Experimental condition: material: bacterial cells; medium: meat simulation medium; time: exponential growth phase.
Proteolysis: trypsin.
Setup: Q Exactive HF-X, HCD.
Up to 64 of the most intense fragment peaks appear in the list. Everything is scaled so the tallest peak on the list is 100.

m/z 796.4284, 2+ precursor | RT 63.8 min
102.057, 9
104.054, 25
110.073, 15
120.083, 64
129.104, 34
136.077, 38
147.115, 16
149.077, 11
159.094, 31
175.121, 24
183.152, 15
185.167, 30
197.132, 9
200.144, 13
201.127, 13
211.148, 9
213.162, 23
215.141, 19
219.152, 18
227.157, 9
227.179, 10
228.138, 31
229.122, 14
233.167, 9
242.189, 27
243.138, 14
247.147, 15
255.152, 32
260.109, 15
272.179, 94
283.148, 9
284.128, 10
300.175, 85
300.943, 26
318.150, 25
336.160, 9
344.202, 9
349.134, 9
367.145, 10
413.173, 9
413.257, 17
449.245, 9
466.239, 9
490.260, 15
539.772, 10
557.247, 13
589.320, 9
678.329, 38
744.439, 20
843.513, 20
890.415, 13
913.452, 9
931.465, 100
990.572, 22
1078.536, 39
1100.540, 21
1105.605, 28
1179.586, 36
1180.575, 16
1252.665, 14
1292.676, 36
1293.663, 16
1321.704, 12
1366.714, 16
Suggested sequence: WLLTFPMNVDVEK, high, 90%
Mods: none | Chemical formula: C75H114N16O20S | Intensity explained: 50% | Cleavages seen: 7 of 12 | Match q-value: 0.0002 | Source protein: Tex family protein (RAK27_02240, A0AAW9K2F2) | Position in protein: 133-145 | Protein's organism: Carnobacterium maltaromaticum | Measured neutral mass: 1590.842 Da
What each peak is:
- 147.115: y1 +K
- 490.260: y4 +DVE
- 589.320: y5 +V
- 931.465: y8 +PMN
- 466.239: y8++
- 1078.536: y9 +F
- 539.772: y9++
- 1179.586: y10 +T
- 1292.676: y11 +L
- 300.175: b2 +WL
- 413.257: b3 +L
- 129.104: y1-H2O
- 913.452: y8-H2O
- 272.179: a2
- 197.132: internal-LT-H2O
- 201.127: internal-VE-CO
- 215.141: internal-LT
- 227.179: internal-LL
- 229.122: internal-VE
- 557.247: internal-PMNVD
- 102.057: immonium E
- 104.054: immonium M
- 120.083: immonium F
- 159.094: immonium W
Apparently also in the isolation window: LNNFDFVLEEVVR, 2+, precursor 797.43. Ions: y1 175.121, b2 228.138, y6 744.439, y8 990.572, y9 1105.605, y10 1252.665, y11 1366.714